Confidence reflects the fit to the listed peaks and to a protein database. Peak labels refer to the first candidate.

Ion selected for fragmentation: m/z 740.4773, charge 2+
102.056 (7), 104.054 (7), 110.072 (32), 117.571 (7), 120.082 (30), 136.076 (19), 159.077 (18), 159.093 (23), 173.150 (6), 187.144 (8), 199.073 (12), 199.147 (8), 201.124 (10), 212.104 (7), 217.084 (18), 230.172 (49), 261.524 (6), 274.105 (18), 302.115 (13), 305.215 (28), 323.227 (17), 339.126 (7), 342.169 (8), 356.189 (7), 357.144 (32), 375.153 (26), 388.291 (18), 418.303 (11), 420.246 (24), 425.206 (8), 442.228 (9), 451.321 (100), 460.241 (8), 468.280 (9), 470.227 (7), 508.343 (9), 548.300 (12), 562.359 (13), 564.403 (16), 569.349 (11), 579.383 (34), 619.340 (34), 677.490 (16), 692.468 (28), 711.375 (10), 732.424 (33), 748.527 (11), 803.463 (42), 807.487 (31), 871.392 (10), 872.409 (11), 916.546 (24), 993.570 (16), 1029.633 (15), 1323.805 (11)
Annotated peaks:
y1 +K[TMTpro]	451.321
y2 +L	564.403
y3 +L	677.490
y4 +A	748.527
b1 +[TMTpro]-D	420.246
b2 +Q	548.300
b3 +A	619.340
b4 +I	732.424
b5 +A	803.463
b6 +L	916.546
b7 +L	1029.633
intact tag	305.215
Match: [TMTpro]-DQAIALLK[TMTpro] 99%
Calculated mass: 1478.9318 Da | Precursor error: +5.6 ppm | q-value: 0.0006 | From protein: Tensin-2 (Tns2, Q8CGB6) | Location: 1139-1146 | Protein's organism: Mus musculus | Observed mass: 1478.940 Da | Order not fixed by the main ion series: none

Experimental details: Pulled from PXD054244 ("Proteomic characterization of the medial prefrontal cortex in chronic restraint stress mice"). Taxon: Mus musculus. Sample conditions: material: medial prefrontal cortex. Proteolysis: trypsin. These spectra were measured on Orbitrap Fusion Lumos.